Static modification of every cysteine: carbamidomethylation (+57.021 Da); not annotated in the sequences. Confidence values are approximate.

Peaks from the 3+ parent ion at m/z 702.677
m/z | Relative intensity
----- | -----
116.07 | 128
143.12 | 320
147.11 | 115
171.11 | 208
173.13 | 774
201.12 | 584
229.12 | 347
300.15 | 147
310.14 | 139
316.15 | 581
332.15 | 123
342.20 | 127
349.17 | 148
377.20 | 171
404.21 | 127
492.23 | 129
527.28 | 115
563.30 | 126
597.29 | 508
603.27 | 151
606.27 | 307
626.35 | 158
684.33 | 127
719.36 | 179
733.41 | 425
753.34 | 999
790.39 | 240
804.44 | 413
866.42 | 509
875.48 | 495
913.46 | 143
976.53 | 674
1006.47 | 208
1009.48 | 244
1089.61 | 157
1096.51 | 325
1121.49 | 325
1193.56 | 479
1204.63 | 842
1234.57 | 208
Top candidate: LDIANVEGTPSE(+14.02)IFNDTEK (prob. 0.90)
Mods: methylation on E12 | Elemental formula: C91H144N22O35 | Explained intensity: 44% | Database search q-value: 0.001 | Measured neutral mass: 2105.009 Da | Order not shown by the fragments: L1-D2, A4-N5, E7-T9, T17-E18
Identified fragments: 147.11 is y1 | 201.12 is a2 | 229.12 is b2 | 300.15 is int DIA | 342.20 is b3 | 377.20 is y3 | 404.21 is int E(+14.02)IF | 492.23 is y4 | 527.28 is b5 | 597.29 is y10(2+) | 606.27 is y5 | 626.35 is b6 | 753.34 is y6 | 866.42 is y7 | 913.46 is b9 | 1009.48 is y8 | 1096.51 is y9 | 1193.56 is y10

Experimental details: The sample comes from Methanococcus maripaludis. Experimental condition: material: Strep-Tactin affinity-purified protein complexes. Proteins were subjected to digestion with trypsin. Spectra were acquired on Orbitrap Fusion Lumos.